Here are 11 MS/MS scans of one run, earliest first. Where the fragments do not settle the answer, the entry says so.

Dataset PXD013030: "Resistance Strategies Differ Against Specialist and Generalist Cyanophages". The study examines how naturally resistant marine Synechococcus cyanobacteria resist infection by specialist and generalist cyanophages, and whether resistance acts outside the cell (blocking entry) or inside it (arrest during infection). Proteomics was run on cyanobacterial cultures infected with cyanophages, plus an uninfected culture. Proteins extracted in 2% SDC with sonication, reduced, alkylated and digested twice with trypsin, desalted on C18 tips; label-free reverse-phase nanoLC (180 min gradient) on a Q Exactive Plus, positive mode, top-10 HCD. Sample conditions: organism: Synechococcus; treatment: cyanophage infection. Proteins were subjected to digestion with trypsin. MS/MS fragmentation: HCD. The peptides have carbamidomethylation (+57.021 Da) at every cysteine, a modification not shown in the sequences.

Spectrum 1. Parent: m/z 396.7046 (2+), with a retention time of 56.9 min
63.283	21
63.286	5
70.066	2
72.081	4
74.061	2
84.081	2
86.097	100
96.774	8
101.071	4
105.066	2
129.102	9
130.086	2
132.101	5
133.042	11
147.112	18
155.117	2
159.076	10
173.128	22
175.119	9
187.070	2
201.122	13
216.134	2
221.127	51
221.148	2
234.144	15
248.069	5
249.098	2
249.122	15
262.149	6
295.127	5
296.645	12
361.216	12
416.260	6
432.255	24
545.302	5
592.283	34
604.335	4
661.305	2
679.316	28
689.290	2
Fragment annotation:
- y1, 175.12
- y2, 262.15
- y3, 361.22
- y4, 432.26
- y5, 592.28
- y5++, 296.65
- y6, 679.32
- b2, 201.12
- y6-H2O, 661.31
- a2, 173.13
- internal-SC, 248.07
- immonium V, 72.08
- immonium L/I, 86.10
- immonium C(cam), 133.04
Peptide candidates:
1. LSCAVSR - 99%
Modifications: only the fixed ones | Explained intensity: 58% | Backbone bonds with an ion: 6 of 6

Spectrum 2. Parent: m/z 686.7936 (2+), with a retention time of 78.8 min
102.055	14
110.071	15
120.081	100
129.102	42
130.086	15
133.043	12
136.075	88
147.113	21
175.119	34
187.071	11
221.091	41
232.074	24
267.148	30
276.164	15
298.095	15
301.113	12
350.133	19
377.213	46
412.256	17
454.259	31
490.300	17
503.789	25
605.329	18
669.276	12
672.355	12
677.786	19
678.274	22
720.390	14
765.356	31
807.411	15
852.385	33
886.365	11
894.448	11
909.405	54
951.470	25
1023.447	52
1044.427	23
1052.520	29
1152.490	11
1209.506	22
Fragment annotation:
- y1, 175.12
- y2, 276.16
- y3, 377.21
- y4, 490.30
- y6, 765.36
- y7, 852.39
- y8, 909.41
- y9, 1023.45
- y10, 1152.49
- y11, 1209.51
- b2, 221.09
- b3, 350.13
- p-H2O++, 677.79
- p-NH3++, 678.27
- internal-GE, 187.07
- internal-GEN, 301.11
- immonium E, 102.06
- immonium C(cam), 133.04
- immonium Y, 136.08
Peptide candidates:
1. YGENGSCDITTR - 99%
Modifications: only the fixed ones | Explained intensity: 52% | Backbone bonds with an ion: 10 of 11

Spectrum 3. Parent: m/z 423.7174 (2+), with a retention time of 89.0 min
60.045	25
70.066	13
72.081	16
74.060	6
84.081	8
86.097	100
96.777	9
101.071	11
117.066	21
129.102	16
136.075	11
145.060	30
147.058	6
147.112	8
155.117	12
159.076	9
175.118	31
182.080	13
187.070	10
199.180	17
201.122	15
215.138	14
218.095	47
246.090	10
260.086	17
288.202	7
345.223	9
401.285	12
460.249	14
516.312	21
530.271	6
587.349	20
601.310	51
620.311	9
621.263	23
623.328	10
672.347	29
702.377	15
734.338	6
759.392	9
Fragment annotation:
- y1, 175.12
- y2, 288.20
- y3, 401.29
- y4, 516.31
- y5, 587.35
- y6, 702.38
- y7, 759.39
- b2, 145.06
- b3, 260.09
- a1, 60.05
- a2, 117.07
- internal-DA-CO, 159.08
- internal-DA, 187.07
- immonium L/I, 86.10
Peptide candidates:
1. SGDADLLR - 99%
Modifications: none | Explained intensity: 46% | Backbone bonds with an ion: 7 of 7

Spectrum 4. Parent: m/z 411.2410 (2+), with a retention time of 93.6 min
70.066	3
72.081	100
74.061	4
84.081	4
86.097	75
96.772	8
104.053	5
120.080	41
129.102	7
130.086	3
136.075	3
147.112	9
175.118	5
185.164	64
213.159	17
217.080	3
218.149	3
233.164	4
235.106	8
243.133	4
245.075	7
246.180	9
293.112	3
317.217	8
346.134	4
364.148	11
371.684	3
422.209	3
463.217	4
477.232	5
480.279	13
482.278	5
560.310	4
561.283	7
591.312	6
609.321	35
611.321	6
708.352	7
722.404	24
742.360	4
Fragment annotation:
- y1, 147.11
- y2, 246.18
- y3, 317.22
- y4, 480.28
- y5, 609.32
- y6, 722.40
- b2, 213.16
- y1-H2O, 129.10
- y1-NH3, 130.09
- y5-H2O, 591.31
- a2, 185.16
- internal-YA, 235.11
- internal-LE, 243.13
- internal-EY, 293.11
- internal-EYA, 364.15
- internal-EYAV, 463.22
- internal-LEYA, 477.23
- immonium V, 72.08
- immonium K-NH3, 84.08
- immonium L/I, 86.10
- immonium Y, 136.08
Peptide candidates:
1. VLEYAVK - 99%
Modifications: none | Explained intensity: 77% | Backbone bonds with an ion: 6 of 6

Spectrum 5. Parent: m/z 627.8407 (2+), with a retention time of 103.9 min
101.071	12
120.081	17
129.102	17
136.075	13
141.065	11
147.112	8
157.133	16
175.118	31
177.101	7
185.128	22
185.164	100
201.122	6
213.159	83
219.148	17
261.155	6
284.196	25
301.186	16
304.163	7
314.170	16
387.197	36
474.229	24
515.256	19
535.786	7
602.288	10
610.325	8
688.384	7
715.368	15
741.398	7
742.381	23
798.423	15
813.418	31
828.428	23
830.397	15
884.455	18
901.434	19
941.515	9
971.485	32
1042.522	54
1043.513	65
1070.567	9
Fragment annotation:
- y1, 175.12
- y3, 387.20
- y4, 515.26
- y6, 742.38
- y7, 813.42
- y8, 884.46
- y9, 971.49
- y10, 1042.52
- b2, 213.16
- b3, 284.20
- a2, 185.16
- internal-LA-CO, 157.13
- internal-LA, 185.13
- immonium Q, 101.07
Peptide candidates:
1. VLASAANLQPDR - 99%
Modifications: none | Explained intensity: 57% | Backbone bonds with an ion: 8 of 11
Likely interfering peptide: IVAAADLQPSDR [z=2] - y4 474.23, y5 602.29, y6 715.37, y7 830.40, y8 901.43, y10 1043.51

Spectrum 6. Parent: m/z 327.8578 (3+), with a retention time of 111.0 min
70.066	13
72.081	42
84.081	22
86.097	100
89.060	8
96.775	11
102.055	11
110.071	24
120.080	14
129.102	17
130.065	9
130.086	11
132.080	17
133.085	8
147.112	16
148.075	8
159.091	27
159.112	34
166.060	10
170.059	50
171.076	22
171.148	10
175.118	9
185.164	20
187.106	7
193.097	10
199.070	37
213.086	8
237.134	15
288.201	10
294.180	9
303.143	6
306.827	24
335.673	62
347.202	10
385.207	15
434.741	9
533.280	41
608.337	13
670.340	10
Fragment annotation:
- y1, 175.12
- y3, 347.20
- y4, 533.28
- y5, 670.34
- y5++, 335.67
- y6++, 385.21
- y7++, 434.74
- a2, 185.16
- internal-VH, 237.13
- immonium V, 72.08
- immonium L/I, 86.10
- immonium H, 110.07
- immonium W, 159.09
Peptide candidates:
1. LVVHWTAR - 99%
Modifications: none | Explained intensity: 48% | Backbone bonds with an ion: 6 of 7

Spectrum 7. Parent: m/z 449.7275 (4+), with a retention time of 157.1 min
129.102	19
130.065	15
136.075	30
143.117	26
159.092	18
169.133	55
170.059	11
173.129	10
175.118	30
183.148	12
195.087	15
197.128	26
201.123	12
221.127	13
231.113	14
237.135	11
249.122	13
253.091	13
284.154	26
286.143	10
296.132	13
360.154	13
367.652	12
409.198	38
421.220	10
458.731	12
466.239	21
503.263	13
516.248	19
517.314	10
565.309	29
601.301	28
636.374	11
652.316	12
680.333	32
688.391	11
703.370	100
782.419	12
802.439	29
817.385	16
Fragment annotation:
- y1, 175.12
- y4, 466.24
- y5, 565.31
- y6, 680.33
- y7, 817.39
- y7++, 409.20
- y8++, 458.73
- y9++, 516.25
- y11++, 601.30
- b3, 296.13
- b6, 652.32
- immonium Y, 136.08
- immonium W, 159.09
Peptide candidates:
1. TGHWLGLDVHDVGAYR - 99%
Modifications: none | Explained intensity: 36% | Backbone bonds with an ion: 10 of 15

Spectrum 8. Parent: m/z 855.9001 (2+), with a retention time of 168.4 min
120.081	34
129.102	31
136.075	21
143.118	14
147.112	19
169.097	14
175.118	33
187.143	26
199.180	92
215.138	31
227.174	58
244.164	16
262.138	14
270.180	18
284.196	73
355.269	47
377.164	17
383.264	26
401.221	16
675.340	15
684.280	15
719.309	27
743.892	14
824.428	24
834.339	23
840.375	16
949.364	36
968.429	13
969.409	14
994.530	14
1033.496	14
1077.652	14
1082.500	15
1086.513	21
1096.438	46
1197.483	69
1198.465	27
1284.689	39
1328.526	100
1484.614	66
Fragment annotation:
- y1, 147.11
- y2, 262.14
- y3, 377.16
- y8, 834.34
- y9, 949.36
- y10, 1096.44
- y11, 1197.48
- y12, 1328.53
- y14, 1484.61
- b2, 227.17
- b3, 284.20
- b4, 383.26
- y1-H2O, 129.10
- a2, 199.18
- a4, 355.27
- internal-IGV, 270.18
- internal-IGVM, 401.22
- immonium F, 120.08
Peptide candidates:
1. IIGVMTFDDGGEVDDK - 99%
Modifications: none | Explained intensity: 64% | Backbone bonds with an ion: 10 of 15

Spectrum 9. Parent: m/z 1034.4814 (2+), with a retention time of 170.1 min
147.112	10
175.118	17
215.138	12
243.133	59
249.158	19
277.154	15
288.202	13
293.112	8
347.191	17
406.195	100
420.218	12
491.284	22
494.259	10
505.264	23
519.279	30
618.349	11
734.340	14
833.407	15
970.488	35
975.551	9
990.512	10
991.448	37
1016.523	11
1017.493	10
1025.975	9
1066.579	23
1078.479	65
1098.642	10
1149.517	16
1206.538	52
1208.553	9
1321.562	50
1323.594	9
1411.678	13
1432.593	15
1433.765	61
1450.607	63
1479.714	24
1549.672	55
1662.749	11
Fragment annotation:
- y1, 175.12
- y9, 1066.58
- y12, 1411.68
- p-NH3++, 1025.98
Peptide candidates:
1. NWQDLGCQPGTITWVHR - 60%
2. other - 40%

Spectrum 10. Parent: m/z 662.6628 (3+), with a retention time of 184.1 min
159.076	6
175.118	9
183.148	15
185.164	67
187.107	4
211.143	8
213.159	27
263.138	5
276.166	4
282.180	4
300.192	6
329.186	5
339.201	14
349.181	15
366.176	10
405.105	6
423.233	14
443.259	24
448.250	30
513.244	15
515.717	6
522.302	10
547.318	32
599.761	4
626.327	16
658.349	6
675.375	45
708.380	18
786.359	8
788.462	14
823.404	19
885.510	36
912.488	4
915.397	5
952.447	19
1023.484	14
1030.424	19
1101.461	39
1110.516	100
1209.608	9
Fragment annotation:
- y1, 175.12
- y3, 349.18
- y4, 448.25
- y5, 547.32
- y6, 675.38
- y7, 788.46
- y8, 885.51
- y8++, 443.26
- b3, 366.18
- b4, 513.24
- b5, 626.33
- b6, 786.36
- b7, 915.40
- b8, 1030.42
- b8++, 515.72
- b9, 1101.46
- b10++, 599.76
- y6-NH3, 658.35
- y6-H2O++, 329.19
- internal-PL-CO, 183.15
- internal-VS, 187.11
- internal-PL, 211.14
- internal-APL, 282.18
- internal-PLQ, 339.20
- internal-CED, 405.11
Peptide candidates:
1. DLHFICEDAPLQVVSSR - 99%
Modifications: only the fixed ones | Explained intensity: 55% | Backbone bonds with an ion: 13 of 16
Likely interfering peptide: LVSAEDWVFTR [z=2] - b2 213.16, y2 276.17, b3 300.19, y3 423.23, y4 522.30, y5 708.38, y6 823.40, y7 952.45, y8 1023.48, y9 1110.52

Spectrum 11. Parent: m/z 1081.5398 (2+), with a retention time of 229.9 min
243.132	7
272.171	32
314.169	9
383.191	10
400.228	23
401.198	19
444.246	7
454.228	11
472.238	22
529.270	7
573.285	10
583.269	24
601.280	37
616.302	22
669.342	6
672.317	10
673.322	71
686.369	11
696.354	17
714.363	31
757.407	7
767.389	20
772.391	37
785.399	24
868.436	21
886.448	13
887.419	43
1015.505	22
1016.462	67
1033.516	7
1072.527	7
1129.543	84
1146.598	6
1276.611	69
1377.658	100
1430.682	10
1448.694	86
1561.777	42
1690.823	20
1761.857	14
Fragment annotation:
- y2, 272.17
- y3, 400.23
- y4, 529.27
- y5, 616.30
- y6, 673.32
- y7, 772.39
- y8, 887.42
- y9, 1016.46
- y10, 1129.54
- y11, 1276.61
- y12, 1377.66
- y13, 1448.69
- y14, 1561.78
- y15, 1690.82
- y16, 1761.86
- b4, 401.20
- b5, 472.24
- b6, 601.28
- b7, 714.36
- b8, 785.40
- b9, 886.45
- b10, 1033.52
- b11, 1146.60
- y13-H2O, 1430.68
- b4-H2O, 383.19
- b5-H2O, 454.23
- b6-H2O, 583.27
- b7-H2O, 696.35
- b8-H2O, 767.39
- b9-H2O, 868.44
- b10-H2O, 1015.51
- a5, 444.25
- a6, 573.29
- a7, 686.37
- a8, 757.41
- p-H2O++, 1072.53
- internal-LE, 243.13
- internal-LEA, 314.17
Peptide candidates:
1. TGLEAELATFLEDVGSEQPR - 90%
Modifications: none | Explained intensity: 99% | Backbone bonds with an ion: 15 of 19